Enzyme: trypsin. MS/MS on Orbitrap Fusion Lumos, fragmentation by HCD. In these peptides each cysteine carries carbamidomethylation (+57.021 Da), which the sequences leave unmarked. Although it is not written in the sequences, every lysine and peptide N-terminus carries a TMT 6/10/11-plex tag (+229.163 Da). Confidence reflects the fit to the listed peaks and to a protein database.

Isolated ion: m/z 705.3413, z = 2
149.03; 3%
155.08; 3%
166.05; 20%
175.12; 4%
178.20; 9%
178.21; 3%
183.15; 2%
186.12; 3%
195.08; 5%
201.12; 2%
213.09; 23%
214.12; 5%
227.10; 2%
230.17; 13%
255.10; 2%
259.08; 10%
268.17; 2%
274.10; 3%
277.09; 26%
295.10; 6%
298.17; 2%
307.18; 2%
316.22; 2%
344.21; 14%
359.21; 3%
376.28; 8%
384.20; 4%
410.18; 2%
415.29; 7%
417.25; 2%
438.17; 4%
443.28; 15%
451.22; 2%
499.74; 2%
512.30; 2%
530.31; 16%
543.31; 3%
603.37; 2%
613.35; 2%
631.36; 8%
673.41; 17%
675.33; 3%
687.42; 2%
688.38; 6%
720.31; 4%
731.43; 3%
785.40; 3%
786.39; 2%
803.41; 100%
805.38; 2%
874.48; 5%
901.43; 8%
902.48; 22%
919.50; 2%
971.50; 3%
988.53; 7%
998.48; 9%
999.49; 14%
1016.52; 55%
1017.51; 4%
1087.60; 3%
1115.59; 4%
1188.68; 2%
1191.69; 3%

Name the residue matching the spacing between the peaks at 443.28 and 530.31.
A gap of 87.03 fits serine (S), residue mass 87.03.

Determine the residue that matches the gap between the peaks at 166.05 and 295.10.
For a gap of 129.05, the match is glutamate (E), with residue mass 129.04.

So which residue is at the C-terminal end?
Methionine, symbol M.

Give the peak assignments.
b6 = 803.41; b8 = 1016.52; y2-H2O = 277.09; b7 = 902.48; y1 = 166.05; b3 = 530.31; b2 = 443.28; b8-NH3 = 999.49; b1 = 344.21; whole tag = 230.17; b4 = 631.36; a8 = 988.53; a2 = 415.29; y2 = 295.10; b5 = 688.38; int(VN) = 214.12; a7 = 874.48; b9 = 1115.59; int(VN-CO) = 186.12; a9 = 1087.60; int(TGD) = 274.10; b6-H2O = 785.40; a4 = 603.37; b3-H2O = 512.30; a1 = 316.22; b4-H2O = 613.35; b6-NH3 = 786.39

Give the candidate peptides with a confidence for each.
{"NVSTGDVNVEM[+15.9949]": "very strong, 99%"}